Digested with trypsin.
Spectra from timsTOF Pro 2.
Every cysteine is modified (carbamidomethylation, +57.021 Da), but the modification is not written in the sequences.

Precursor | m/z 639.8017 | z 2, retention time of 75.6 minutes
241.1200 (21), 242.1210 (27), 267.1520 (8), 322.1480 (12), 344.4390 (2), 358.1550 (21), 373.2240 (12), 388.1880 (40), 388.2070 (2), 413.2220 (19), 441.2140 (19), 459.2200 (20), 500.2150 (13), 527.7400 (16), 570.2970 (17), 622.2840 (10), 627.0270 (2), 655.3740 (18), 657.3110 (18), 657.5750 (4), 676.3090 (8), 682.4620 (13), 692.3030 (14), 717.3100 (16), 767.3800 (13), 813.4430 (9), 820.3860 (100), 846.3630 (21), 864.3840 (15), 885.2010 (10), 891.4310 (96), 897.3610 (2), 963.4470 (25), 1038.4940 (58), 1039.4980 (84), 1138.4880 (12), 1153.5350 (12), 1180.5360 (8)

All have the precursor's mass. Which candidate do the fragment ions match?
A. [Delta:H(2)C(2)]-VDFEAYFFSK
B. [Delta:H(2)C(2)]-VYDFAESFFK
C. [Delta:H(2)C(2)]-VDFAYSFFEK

Option C.

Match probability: 85%
Fragment matches:
y4+	570.2970
y6+	820.3860
y7+	891.4310
y8+	1038.4940
y9+	1153.5350
b2+	241.1200
b3+	388.1880
b4+	459.2200
b5+	622.2840
b4-H2O+	441.2140